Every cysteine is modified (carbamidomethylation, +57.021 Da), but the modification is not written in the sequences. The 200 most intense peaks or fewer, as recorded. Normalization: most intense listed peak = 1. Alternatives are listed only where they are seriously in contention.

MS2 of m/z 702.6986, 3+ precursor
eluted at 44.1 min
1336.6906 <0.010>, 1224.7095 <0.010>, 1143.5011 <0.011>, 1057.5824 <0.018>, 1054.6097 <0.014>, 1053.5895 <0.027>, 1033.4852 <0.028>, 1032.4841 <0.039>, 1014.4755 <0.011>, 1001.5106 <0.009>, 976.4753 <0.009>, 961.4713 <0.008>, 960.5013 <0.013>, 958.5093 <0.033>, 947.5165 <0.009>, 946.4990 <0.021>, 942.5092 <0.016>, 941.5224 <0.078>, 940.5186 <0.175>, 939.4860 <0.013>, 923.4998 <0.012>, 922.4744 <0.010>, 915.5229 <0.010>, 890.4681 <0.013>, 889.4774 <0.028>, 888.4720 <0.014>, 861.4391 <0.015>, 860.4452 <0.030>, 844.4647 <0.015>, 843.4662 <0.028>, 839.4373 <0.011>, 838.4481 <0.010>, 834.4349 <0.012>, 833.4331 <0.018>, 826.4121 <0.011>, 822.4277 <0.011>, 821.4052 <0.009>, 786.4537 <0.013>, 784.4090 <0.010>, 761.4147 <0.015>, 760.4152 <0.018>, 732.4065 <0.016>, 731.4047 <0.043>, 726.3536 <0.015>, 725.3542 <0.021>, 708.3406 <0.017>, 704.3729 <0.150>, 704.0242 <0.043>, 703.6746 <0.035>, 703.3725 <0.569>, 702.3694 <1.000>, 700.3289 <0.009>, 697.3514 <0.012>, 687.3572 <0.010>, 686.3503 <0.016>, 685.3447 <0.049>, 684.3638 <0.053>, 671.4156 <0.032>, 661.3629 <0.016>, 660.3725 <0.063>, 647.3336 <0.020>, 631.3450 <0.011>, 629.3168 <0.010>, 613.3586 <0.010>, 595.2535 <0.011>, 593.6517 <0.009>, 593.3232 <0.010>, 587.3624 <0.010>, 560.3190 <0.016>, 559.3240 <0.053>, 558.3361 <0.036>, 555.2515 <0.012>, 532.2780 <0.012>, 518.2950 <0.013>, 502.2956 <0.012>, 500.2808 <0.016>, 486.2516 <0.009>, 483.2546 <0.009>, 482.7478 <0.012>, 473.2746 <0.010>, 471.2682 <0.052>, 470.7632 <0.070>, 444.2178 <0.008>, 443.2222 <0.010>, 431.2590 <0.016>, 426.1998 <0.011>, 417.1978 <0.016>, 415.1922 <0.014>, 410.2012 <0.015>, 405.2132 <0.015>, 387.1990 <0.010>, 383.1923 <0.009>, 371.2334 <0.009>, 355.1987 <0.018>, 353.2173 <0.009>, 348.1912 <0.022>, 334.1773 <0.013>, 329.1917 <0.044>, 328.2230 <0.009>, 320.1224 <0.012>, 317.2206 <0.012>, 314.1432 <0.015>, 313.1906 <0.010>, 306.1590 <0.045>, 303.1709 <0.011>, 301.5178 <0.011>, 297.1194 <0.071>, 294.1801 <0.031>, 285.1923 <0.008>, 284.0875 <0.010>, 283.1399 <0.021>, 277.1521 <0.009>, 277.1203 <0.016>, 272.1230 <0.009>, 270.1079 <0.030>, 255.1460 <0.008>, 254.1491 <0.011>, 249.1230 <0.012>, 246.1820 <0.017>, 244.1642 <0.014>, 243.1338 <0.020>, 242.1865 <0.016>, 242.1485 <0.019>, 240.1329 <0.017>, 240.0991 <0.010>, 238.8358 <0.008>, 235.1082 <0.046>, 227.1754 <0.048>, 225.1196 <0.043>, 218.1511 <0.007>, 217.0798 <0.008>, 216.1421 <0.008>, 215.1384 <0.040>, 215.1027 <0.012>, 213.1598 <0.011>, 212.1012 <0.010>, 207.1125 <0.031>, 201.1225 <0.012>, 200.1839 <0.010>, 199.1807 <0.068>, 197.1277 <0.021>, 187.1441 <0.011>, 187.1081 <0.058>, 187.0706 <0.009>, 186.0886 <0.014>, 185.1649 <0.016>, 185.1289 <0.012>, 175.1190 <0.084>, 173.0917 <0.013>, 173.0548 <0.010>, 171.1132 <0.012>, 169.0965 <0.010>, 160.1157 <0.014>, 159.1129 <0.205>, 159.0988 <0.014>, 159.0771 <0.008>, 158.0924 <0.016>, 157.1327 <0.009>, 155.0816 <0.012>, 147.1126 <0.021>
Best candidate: SVFEKLELQGDEATGANAVK
Estimated confidence: secure, 99%
Elemental formula: C91H148N24O33 | Intensity explained: 15% | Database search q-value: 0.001 | Neutral mass: 2105.074 Da | Termini: one end was not made by the enzyme | Residues whose order the peaks leave open: S1-V2, K5-E7, L8-Q9, G10-D11
What each peak is: y1+ 147.1126, y2+ 246.1820, y3+ 317.2206, y3++ 159.1129, y4+ 431.2590, y5+ 502.2956, y6+ 559.3240, y7+ 660.3725, y8+ 731.4047, y9+ 860.4452, y11+ 1032.4841, y16++ 822.4277, y18++ 960.5013, b2+ 187.1081, b3+ 334.1773, b7+ 833.4331, y11-H2O+ 1014.4755, y19-NH3++ 1001.5106, b2-H2O+ 169.0965, int. GANA 314.1432, int. FEK 405.2132, int. FEKL 518.2950, y8+ isotope 732.4065, b7+ isotope 834.4349, y11+ isotope 1033.4852

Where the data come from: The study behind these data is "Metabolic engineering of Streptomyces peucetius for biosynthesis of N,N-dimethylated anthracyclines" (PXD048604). The sample originates from Streptomyces peucetius subsp. caesius. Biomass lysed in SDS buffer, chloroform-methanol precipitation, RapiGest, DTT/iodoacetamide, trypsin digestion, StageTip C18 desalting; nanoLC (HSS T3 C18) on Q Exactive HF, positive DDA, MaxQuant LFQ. The digesting enzyme was trypsin. Fragment spectra were generated by HCD and measured on Q Exactive HF.